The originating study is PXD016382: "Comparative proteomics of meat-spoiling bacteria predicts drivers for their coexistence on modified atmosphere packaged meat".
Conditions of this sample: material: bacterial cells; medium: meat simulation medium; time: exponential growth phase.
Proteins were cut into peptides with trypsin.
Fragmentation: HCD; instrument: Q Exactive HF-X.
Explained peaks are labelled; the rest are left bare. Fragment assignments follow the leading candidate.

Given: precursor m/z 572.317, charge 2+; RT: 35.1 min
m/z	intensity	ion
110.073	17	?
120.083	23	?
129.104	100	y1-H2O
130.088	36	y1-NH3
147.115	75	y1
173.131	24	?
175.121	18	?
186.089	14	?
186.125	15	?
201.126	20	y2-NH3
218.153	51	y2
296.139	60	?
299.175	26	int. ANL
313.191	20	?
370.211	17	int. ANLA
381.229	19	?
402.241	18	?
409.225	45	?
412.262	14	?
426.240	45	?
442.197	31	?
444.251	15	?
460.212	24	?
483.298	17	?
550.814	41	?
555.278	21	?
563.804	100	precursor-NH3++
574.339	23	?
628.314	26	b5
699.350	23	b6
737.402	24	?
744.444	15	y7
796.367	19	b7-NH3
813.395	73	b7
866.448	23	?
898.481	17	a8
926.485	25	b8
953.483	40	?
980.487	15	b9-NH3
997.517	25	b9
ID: [Carbamyl]-RAEVEANLAK
ID confidence: 70%